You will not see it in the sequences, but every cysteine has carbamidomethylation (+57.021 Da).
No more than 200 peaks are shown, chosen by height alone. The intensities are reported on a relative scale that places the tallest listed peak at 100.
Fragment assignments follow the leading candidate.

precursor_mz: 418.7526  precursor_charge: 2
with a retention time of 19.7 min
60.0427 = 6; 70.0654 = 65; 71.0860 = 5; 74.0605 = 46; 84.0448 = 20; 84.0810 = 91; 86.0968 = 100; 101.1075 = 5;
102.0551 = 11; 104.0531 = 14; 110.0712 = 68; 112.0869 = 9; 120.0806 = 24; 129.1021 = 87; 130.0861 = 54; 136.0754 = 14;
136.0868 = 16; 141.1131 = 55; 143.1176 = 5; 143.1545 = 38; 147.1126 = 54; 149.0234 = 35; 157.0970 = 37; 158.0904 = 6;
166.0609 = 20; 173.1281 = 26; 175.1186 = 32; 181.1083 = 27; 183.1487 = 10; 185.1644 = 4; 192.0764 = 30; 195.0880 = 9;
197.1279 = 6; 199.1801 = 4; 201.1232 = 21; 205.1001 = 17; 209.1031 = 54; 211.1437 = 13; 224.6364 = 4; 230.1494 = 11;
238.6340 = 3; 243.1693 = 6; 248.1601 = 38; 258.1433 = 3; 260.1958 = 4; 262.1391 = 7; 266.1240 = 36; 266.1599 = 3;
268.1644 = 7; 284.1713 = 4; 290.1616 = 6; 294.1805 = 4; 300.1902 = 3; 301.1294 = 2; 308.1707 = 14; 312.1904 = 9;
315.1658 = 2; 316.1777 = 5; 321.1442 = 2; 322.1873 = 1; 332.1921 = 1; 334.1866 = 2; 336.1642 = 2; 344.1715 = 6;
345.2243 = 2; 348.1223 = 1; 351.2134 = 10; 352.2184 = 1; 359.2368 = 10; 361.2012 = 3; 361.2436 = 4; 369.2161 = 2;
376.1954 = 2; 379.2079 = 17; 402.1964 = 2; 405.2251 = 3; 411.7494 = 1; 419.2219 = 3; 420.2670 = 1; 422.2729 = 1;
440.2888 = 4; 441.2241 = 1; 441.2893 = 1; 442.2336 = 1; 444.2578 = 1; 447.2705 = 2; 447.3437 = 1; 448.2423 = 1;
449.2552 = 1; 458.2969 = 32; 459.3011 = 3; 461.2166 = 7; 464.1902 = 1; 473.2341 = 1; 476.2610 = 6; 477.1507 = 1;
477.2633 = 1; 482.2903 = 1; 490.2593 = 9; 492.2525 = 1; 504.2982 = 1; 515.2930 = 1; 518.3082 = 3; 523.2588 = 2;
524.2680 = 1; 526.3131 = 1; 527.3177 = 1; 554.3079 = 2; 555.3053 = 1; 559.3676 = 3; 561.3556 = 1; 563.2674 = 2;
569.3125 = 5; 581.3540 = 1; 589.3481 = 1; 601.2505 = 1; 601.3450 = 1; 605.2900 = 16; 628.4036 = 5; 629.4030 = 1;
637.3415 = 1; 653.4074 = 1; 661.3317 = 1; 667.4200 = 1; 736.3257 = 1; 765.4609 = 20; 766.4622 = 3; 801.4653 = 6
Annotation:
ion	m/z
y1+	147.1126
y2+	248.1601
y3+	361.2436
y4+	458.2969
y6+	628.4036
y7+	765.4609
b2+	209.1031
b3+	266.1240
b4+	379.2079
b5+	476.2610
b5++	238.6340
b6+	589.3481
y1-H2O+	129.1021
y1-NH3+	130.0861
y2-H2O+	230.1494
y4-H2O+	440.2888
b4-H2O+	361.2012
a2+	181.1083
a4+	351.2134
internal IP-CO	183.1487
internal HG	195.0880
internal IP	211.1437
internal GIP	268.1644
internal PLT-H2O	294.1805
internal HGI	308.1707
internal PLT	312.1904
internal HGIP	405.2251
imm(P)	70.0654
imm(T)	74.0605
imm(K-NH3)	84.0810
imm(L/I)	86.0968
imm(K)	101.1075
imm(H)	110.0712
a4+ M+1	352.2184
y4-H2O+ M+1	441.2893
y4+ M+1	459.3011
b5+ M+1	477.2633
y6+ M+1	629.4030
y7+ M+1	766.4622
Rank 1: AHGIPLTK (0.99)
Modified residues: none
Formula: C38H65N11O10
Precursor mass error: -1.1 ppm
Intensity explained: 60%
Bonds covered: 7 of 7
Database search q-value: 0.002
Protein match: Acyl carrier protein (A0AA82N8I4)
Position in protein: 53-60
Organism: Schistosoma mansoni
Specificity: one end was not made by the enzyme
Residues the ladder does not order: none

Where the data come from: Sample source (organism): Schistosoma mansoni. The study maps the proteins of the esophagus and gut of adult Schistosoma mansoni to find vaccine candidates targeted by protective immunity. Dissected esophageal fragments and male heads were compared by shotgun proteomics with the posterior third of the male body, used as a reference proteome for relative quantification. Recorded for this sample: material: male posterior third (back end); time: adult, 45 days after mouse infection; sex: male. Digest: trypsin.